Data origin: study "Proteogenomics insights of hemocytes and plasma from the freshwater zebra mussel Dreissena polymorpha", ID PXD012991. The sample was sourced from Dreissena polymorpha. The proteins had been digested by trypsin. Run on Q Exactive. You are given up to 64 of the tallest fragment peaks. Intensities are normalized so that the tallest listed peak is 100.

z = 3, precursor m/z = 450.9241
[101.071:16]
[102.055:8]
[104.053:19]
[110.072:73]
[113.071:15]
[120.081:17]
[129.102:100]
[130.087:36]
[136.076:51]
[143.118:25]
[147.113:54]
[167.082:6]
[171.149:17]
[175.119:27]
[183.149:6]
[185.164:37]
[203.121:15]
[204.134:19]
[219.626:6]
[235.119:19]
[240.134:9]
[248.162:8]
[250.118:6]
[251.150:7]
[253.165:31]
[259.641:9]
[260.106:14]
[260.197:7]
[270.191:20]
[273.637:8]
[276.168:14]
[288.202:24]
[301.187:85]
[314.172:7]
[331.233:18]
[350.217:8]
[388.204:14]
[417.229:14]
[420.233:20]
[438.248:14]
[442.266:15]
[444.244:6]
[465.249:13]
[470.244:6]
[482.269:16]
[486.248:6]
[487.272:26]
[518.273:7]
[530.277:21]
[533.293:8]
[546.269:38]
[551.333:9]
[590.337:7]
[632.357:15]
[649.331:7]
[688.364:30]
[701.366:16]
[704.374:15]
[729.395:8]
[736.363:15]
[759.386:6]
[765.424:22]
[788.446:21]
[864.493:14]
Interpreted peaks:
Imm-Q	101.071
Imm-M	104.053
Imm-H	110.072
b2-H2O(2+)	120.081
y1-H2O	129.102
y1-NH3	130.087
y1	147.113
y2	204.134
y4(2+)	219.626
b2-NH3	240.134
y5(2+)	276.168
y3	301.187
internal VVD	314.172
internal VLH	350.217
b3	388.204
y4-H2O	420.233
y4	438.248
internal DVLH	465.249
b4-NH3	470.244
b4	487.272
y5	551.333
b6	701.366
y7	765.424
y8	864.493
Best candidate: KQMVVDVLHPGK (prob. 99%)
Formula: C60H103N17O16S | Calculated mass: 1349.7489 Da | Mass error: +1.1 ppm | Bond coverage: 9 of 11 | Protein match: 40S ribosomal protein S24 (DPMN_024520, A0A9D4RCD6) | Protein's organism: Dreissena polymorpha | Order not shown by the fragments: K1-M3